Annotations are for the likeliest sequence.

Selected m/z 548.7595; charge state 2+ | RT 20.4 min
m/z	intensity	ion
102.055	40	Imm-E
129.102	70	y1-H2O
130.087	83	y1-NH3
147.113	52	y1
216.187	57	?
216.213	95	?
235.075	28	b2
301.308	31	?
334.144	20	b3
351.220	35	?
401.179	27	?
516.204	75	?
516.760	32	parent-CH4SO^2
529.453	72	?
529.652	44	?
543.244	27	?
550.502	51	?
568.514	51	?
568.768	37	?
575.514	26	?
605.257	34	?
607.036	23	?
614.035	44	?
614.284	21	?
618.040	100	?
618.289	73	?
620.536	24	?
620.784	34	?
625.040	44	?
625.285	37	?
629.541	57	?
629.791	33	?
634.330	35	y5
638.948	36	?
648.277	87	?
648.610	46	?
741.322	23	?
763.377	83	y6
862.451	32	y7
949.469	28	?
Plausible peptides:
1. M(ox)SVEEVCRK - 99%
PTMs: oxidation on M1
Molecular formula: C43H77N13O16S2
Theoretical neutral mass: 1095.5053 Da
Mass error: -0.7 ppm
Matched intensity: 26%
Taxon: Mus musculus
Order taken from the database: M1-S2, E5-R8

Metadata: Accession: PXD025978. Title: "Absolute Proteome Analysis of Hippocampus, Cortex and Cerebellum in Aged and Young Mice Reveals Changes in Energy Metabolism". Sample: Mus musculus. The sample: strain: C57BL/10J; extract: SDS lysate, MED FASP LysC and trypsin digest. Digestion protease: trypsin. The mass spectrometer used was Q Exactive HF, with HCD as the fragmentation method.